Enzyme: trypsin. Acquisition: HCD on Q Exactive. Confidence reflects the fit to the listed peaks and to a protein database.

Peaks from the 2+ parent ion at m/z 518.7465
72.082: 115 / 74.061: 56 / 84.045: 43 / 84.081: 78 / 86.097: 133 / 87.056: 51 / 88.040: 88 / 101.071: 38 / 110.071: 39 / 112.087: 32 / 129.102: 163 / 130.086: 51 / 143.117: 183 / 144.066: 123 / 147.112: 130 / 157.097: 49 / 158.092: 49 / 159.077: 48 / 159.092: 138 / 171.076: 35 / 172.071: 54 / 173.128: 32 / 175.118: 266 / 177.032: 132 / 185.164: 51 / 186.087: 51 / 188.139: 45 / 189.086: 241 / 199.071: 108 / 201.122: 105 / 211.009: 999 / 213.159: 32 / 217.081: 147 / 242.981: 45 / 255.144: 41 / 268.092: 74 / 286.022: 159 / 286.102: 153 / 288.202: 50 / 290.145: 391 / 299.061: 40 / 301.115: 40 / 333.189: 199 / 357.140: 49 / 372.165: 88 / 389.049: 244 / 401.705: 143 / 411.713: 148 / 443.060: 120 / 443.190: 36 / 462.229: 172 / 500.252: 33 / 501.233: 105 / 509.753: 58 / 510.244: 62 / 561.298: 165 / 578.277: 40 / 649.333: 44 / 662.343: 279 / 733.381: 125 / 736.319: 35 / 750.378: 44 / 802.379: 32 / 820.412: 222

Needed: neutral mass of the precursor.
1035.478 Da, found by subtracting 1.00728 from the m/z and multiplying the difference by 2.

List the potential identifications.
DTSATVEASR
Reliability: 99%

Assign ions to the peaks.
immonium V 72.082, immonium T 74.061, immonium E-18 84.045, a1 88.040, immonium R-17 112.087, y1-17 158.092, y1 175.118, a2 189.086, b2-18 199.071, b2 217.081, b3-18 286.102, y3 333.189, b4-18 357.140, y8-18^2+ 401.705, y4 462.229, y5 561.298, y6 662.343, y7 733.381, y8 820.412

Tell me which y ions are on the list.
y1, y3, y4, y5, y6, y7 and y8.

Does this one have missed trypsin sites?
No, none.